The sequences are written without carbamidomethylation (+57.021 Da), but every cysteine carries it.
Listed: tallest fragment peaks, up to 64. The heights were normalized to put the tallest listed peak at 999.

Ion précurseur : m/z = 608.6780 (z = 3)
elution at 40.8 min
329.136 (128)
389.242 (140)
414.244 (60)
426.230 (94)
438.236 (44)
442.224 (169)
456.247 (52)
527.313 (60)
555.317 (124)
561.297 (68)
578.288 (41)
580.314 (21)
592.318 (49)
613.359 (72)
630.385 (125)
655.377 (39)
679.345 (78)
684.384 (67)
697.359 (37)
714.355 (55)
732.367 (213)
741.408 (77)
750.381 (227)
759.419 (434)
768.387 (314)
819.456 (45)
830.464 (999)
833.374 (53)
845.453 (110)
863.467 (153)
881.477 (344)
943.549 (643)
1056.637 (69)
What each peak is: {"y3": 389.24, "b5-H2O": 438.24, "b5": 456.25, "b7-H2O": 592.32, "y5-NH3": 613.36, "y5": 630.39, "b8-H2O": 679.35, "b8": 697.36, "y6-H2O": 741.41, "b9-H2O": 750.38, "y6": 759.42, "b9": 768.39, "y7": 830.46, "b10-H2O": 863.47, "b10": 881.48, "y8": 943.55, "y9": 1056.64}
Possible peptides:
#1 GPLSTPGSAIIAEQLIEK: 0.90
Modified residues: none
Chemical formula: C81H138N20O27
Precursor mass error: +4.5 ppm
Bonds covered: 8 of 17
Species: Arabidopsis thaliana
Measured neutral mass: 1823.012 Da

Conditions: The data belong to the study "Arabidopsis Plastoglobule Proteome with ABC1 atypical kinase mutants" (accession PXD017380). The specimen is from Arabidopsis thaliana. Experimental condition: strain: Col-0; time: 2.5 weeks growth; medium: soil, 16 hour photoperiod. Protease for the digest: trypsin. Mass spectrometer used: Q Exactive.